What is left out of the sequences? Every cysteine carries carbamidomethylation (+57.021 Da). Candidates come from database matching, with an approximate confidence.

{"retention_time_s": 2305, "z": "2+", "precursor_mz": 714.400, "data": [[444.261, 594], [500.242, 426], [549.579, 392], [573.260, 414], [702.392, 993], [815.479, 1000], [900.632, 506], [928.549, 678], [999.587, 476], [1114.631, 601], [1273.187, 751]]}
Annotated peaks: y6 at 702.392 | y7 +L at 815.479 | y8 +L at 928.549 | y9 +A at 999.587 | y10 +D at 1114.631 | b5 at 500.242
Sequences that fit:
1. IAEDALLNAIQTR (confidence 90%)
PTMs: none; Formula: C61H106N18O21; Calculated mass: 1426.7780 Da; Bonds covered: 5 of 12

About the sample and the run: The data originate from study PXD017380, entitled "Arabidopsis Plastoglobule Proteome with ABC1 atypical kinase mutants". The sample material stems from Arabidopsis thaliana. Recorded for this sample: strain: Col-0; time: 2.5 weeks growth; medium: soil, 16 hour photoperiod. Digestion of the proteins employed trypsin. Note that the instrument was Q Exactive.